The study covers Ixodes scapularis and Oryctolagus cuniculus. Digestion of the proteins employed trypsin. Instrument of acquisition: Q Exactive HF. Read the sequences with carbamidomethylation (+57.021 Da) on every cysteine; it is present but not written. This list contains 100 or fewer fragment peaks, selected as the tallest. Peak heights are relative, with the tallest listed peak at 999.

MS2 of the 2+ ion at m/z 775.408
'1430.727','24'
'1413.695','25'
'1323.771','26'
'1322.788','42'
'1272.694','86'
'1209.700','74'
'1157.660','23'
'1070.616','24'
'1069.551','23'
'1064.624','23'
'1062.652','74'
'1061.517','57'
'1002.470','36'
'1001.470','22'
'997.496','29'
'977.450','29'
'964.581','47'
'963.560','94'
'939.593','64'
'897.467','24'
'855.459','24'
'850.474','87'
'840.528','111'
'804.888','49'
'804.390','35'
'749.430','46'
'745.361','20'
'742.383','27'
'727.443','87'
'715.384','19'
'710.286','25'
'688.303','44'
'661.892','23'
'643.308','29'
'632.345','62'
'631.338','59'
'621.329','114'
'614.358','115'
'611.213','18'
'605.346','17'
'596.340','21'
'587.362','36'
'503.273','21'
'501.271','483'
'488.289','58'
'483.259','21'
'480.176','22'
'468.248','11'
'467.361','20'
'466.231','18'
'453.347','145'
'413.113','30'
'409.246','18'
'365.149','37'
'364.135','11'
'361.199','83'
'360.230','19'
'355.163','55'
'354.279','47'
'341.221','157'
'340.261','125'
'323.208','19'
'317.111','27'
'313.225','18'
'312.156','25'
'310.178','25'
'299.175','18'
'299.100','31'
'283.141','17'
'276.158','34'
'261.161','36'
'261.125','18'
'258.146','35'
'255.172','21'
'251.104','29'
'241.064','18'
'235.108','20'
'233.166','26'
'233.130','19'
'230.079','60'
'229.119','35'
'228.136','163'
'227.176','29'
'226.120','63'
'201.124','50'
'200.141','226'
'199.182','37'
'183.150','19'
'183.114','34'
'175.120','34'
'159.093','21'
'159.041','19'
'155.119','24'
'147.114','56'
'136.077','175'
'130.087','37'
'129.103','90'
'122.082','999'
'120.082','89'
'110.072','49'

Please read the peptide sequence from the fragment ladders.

The precursor's neutral mass is 1548.801 Da, given m/z 775.408 and charge 2+.

Reading the y ions from the C-terminus, with water plus a proton (19.018) as the start:
y1 147.114: +128.096 = K
y2 276.158: +129.044 = E
y4 501.271: +225.113 = a gap that may be P + Q (this step gives no order)
y5 614.358: +113.087 = L/I
y6 727.443: +113.085 = L/I
y7 840.528: +113.085 = L/I
y8 939.593: +99.065 = V
y10 1157.660: +218.067 = a gap that may be A + M(+15.99), or M + S (this step gives no order)
The whole peptide (MH+) lies 392.15 above the last y ion, matching residues not identified by this step

Reading the b ions from the N-terminus, with a proton (1.007) as the start:
b? 230.079: +229.072 = a gap that may be D + N (this step gives no order)
b? 480.176: +250.097 = a gap that may be S + Y (this step gives no order)
b? 611.213: +131.037 = M
b? 710.286: +99.073 = V

Joining the ladders at b 230.079 and y 1157.660: 163.08 = Y
Joining the ladders at b 480.176 and y 1157.660: 87.02 = S

Reading, N- to C-terminus: [229.072]YSMVLLL[225.113]EK (unresolved stretches are given as masses). Mass does not tell L from I, so L stands for either.

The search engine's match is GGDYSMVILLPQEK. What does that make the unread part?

GGD weighs 229.070, for the gap of 229.072.
PQ weighs 225.111, for the gap of 225.113.
Peptide mass: 1548.786 Da (calculated).

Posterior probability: 0.99
Annotation:
129.103,y1-H2O
130.087,y1-NH3
136.077,imm Y
147.114,y1
230.079,b3
258.146,y2-H2O
276.158,y2
340.261,int. ILL
355.163,int. PQE
468.248,int. LPQE
480.176,b5
483.259,y4-H2O
501.271,y4
596.340,y5-H2O
611.213,b6
614.358,y5
710.286,b7
727.443,y6
840.528,y7
939.593,y8
1157.660,y10